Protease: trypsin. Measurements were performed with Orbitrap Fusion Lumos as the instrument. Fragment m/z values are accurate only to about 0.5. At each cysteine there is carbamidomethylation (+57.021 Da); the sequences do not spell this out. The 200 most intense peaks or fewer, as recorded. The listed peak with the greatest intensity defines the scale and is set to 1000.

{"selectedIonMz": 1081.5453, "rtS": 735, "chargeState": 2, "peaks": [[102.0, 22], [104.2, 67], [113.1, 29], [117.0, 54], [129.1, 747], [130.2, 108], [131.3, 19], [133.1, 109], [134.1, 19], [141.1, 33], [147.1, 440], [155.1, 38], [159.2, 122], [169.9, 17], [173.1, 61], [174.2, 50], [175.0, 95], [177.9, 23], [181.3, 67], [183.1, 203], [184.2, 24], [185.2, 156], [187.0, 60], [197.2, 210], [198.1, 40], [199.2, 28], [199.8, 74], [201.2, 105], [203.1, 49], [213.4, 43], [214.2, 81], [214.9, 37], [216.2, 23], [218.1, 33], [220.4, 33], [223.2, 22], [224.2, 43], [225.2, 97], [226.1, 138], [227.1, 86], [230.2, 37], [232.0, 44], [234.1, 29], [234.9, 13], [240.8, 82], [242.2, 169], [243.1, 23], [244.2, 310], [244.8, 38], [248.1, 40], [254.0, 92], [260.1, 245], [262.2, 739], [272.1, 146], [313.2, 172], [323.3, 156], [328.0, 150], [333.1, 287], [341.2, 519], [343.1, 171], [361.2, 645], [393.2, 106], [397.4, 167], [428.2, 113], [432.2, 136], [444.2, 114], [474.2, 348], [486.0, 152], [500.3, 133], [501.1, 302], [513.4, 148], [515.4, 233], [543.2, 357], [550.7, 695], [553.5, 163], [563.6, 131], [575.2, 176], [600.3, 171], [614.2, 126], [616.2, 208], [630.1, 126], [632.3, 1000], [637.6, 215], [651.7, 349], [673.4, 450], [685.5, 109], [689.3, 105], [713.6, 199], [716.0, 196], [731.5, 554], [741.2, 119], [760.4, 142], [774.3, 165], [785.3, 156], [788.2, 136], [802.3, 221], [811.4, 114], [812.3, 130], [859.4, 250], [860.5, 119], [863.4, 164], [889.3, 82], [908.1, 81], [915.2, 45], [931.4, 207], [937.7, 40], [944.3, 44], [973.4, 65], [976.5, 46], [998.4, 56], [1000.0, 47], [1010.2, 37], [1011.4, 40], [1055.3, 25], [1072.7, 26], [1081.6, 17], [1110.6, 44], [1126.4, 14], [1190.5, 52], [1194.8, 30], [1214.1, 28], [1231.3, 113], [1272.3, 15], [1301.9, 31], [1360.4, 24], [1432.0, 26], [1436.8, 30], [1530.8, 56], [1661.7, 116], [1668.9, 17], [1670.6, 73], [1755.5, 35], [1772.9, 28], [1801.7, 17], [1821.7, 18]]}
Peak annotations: 147.1 [y1] | 262.2 [y2] | 361.2 [y3] | 474.2 [y4] | 575.2 [y5] | 632.3 [y6] | 731.5 [y7] | 931.4 [y9] | 1190.5 [y12] | 1661.7 [y17] | 242.2 [b2] | 341.2 [b3] | 501.1 [b4] | 673.4 [b6] | 802.3 [b7] | 859.4 [b8] | 515.4 [b10^2] | 550.7 [b11^2] | 616.2 [b12^2] | 651.7 [b13^2] | 1530.8 [b15] | 1801.7 [b18] | 129.1 [y1-H2O] | 343.1 [y3-H2O] | 614.2 [y6-H2O] | 224.2 [b2-H2O] | 225.2 [b2-NH3] | 323.3 [b3-H2O] | 785.3 [b7-NH3] | 1011.4 [b10-H2O] | 214.2 [a2] | 313.2 [a3] | 774.3 [a7] | 944.3 [a9] | 104.2 [M immonium]
Top hit: KLVCGDEGLGAMAEVGTIVDK [99%]
Formula: C91H156N24O32S2 | Bonds covered: 18 of 20 | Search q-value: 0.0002 | Observed mass: 2161.076 Da | Order not shown by the fragments: K1-L2, G5-D6